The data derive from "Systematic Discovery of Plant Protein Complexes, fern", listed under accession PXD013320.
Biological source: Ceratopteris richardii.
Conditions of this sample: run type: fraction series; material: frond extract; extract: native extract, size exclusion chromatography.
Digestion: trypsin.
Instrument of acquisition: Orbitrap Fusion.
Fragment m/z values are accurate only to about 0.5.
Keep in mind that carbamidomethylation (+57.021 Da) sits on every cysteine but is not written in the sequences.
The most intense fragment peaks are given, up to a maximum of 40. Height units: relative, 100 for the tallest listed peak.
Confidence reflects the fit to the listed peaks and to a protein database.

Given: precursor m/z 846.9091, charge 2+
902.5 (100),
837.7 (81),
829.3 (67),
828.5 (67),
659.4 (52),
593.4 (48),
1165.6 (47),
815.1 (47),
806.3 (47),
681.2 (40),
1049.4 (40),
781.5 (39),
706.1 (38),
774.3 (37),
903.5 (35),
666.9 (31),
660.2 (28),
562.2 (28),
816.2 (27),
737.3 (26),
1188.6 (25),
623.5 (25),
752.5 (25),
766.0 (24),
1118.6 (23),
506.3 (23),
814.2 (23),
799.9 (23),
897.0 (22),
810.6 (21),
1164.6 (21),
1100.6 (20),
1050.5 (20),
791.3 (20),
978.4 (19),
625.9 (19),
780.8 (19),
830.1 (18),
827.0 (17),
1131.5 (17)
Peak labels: 902.5 y8, 837.7 p-H2O++, 593.4 y5, 1049.4 y9, 706.1 y6, 903.5 y8 M+1, 506.3 y4, 1164.6 y10, 1100.6 b10, 1050.5 y9 M+1, 791.3 b7
Top hit: LNSTLDM(ox)PVLSSEDR 0.90
Elemental formula: C69H117N19O28S
Theoretical neutral mass: 1691.8036 Da
Mass error: +0.0 ppm
Matched intensity: 33%
From protein: Importin N-terminal domain-containing protein (KP509_33G016000, A0A8T2QNN1)
Precursor neutral mass: 1691.804 Da